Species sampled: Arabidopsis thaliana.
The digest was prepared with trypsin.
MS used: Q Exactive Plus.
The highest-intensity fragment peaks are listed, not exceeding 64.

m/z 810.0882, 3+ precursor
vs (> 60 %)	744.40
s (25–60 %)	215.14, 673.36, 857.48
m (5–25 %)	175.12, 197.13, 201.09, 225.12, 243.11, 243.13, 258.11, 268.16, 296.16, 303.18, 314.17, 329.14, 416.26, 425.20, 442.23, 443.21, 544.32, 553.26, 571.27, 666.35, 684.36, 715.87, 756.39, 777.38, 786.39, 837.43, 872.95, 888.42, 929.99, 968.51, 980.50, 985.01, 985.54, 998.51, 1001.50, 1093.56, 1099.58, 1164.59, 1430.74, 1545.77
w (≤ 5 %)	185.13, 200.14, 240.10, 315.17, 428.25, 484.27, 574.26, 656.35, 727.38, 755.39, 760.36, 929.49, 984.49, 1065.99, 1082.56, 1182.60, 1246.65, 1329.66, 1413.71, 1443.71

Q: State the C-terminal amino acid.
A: R, arginine.

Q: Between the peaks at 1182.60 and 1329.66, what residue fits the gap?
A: That is a gap of 147.06, so it matches phenylalanine (F) (residue mass 147.07).

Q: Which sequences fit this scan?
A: ELAEQIAKDPSFNQLAEQLQR
Est. probability: 0.99

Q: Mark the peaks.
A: {"175.12": "y1", "185.13": "LA internal", "200.14": "AK internal", "201.09": "AE internal", "215.14": "a2", "225.12": "b2-H2O", "240.10": "EQ-H2O internal", "243.11": "NQ internal", "243.13": "b2", "258.11": "EQ internal", "296.16": "b3-H2O", "303.18": "y2", "314.17": "b3", "315.17": "AKD internal", "329.14": "AEQ internal", "416.26": "y3", "425.20": "b4-H2O", "428.25": "IAKD internal", "442.23": "LAEQ internal", "443.21": "b4", "484.27": "y8-H2O++", "544.32": "y4", "553.26": "b5-H2O", "571.27": "b5", "574.26": "PSFNQ internal", "666.35": "b6-H2O", "673.36": "y5", "684.36": "b6", "715.87": "y12++", "727.38": "y6-NH3", "744.40": "y6", "755.39": "b7", "777.38": "b14-H2O++", "786.39": "b14++", "837.43": "y14++", "857.48": "y7", "872.95": "y15++", "929.49": "y16++", "929.99": "y16++ 13C", "968.51": "y8-NH3", "980.50": "b9-H2O", "985.01": "y17-NH3++", "985.54": "y8", "998.51": "b9", "1082.56": "y9-NH3", "1093.56": "y19++", "1099.58": "y9", "1164.59": "b11-H2O", "1182.60": "b11", "1246.65": "y10", "1329.66": "b12", "1413.71": "y12-NH3", "1430.74": "y12", "1443.71": "b13", "1545.77": "y13"}

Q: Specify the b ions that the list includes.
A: b2, b3, b4, b5, b6, b7, b9, b11, b12, b13 and b14.

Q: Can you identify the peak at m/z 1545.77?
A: At m/z 1545.77 the ion is y13, which denotes the last 13 residues (DPSFNQLAEQLQR), charge 1+.